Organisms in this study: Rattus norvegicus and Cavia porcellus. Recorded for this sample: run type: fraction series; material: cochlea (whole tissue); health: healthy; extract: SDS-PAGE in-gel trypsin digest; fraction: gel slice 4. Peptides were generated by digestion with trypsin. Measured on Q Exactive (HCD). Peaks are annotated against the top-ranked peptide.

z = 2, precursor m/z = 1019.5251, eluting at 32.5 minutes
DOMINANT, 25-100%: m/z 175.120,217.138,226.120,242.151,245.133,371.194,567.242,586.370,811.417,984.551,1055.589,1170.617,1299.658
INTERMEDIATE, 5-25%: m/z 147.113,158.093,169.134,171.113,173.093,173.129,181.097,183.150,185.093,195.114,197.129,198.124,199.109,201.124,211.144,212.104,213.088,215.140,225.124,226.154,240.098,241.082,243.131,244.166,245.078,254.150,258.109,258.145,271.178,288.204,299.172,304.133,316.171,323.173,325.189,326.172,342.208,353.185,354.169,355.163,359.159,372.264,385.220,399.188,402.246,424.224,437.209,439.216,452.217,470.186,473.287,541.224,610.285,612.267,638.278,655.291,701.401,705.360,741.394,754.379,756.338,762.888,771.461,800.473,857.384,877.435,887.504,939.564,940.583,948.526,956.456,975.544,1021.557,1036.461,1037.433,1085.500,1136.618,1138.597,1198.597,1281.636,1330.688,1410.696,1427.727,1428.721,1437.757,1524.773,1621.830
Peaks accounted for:
  984.55 y9
  586.37 y5
  1055.59 y10
  811.42 y15^2+
  175.12 y1
  245.13 b2
  567.24 int(PPQED)
  217.14 a2
  226.12 int(PQ)
  1170.62 y11
  1299.66 y12
  1524.77 y14
  1621.83 y15
  701.40 y6
  638.28 int(PPQEDA)
  258.11 int(QE)
  452.22 int(PPQE)
  355.16 int(PQE)
  473.29 y4
  323.17 int(PPQ)
  316.17 b3
  762.89 y14^2+
  887.50 y8
  1410.70 y13-17
  399.19 int(PSVD)
  171.11 int(TP-28)
  158.09 y1-17
  1428.72 y13 isotope
  1427.73 y13
  198.12 int(PQ-28)
  199.11 int(TP)
  195.11 int(PP)
  240.10 int(QE-18)
  288.20 y2
  181.10 int(TP-18)
  173.09 int(AT)
  1281.64 y12-18
  299.17 int(IAN)
  402.25 y3
  705.36 y13-18^2+
  800.47 y7
  304.13 int(MAT)
  424.22 int(TPPQ)
  385.22 y3-17
  271.18 y2-17
  245.08 int(ED)
  754.38 y14-17^2+
  185.09 int(PS)
Assignment: IMATPPQEDAPSVDIANIR
Assignment confidence: 99%
Modified residues: none; Chemical formula: C87H144N24O30S; Matched intensity: 66%; Bonds covered: 17 of 18; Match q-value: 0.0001; Taxon: Cavia porcellus; Order not shown by the fragments: I1-M2